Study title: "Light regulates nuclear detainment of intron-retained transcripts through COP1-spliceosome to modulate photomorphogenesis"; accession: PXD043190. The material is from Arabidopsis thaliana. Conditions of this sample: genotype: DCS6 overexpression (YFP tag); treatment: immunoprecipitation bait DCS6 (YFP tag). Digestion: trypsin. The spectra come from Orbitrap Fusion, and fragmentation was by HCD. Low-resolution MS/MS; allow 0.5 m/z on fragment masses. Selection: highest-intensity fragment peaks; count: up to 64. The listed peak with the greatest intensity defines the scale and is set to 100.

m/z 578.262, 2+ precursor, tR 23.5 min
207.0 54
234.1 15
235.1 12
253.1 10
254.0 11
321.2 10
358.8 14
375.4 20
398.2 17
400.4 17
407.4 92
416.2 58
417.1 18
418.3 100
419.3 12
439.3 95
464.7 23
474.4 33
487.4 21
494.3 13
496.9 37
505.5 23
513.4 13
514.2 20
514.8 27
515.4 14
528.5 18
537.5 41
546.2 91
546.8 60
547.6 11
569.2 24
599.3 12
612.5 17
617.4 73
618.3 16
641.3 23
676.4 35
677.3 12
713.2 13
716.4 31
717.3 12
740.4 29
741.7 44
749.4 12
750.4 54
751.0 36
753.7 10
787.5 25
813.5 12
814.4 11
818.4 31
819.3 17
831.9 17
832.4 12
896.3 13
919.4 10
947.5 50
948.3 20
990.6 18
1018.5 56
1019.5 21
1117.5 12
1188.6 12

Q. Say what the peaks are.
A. 321.2 [y5++] | 398.2 [b3-H2O+] | 407.4 [y3+] | 416.2 [b3+] | 417.1 [b3+ isotope] | 439.3 [y7++] | 494.3 [y4+] | 496.9 [y8++] | 515.4 [b4+] | 569.2 [precursor-H2O++] | 641.3 [y5+] | 740.4 [y6+] | 749.4 [b6+] | 896.3 [b7+]

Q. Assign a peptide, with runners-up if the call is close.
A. YDHVM[Oxidation]SM[Oxidation]IK
Est. probability: 99%

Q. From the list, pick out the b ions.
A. b3, b4, b6 and b7.

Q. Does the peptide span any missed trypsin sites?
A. It has none.

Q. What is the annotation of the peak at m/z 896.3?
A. m/z 896.3, ion b7+, the first 7 residues (YDHVMSM), charge 1+.

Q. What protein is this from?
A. Coatomer subunit alpha-1 (At1g62020, Q94A40), residues 610 to 618; the same sequence is also encoded elsewhere (other genes: 5).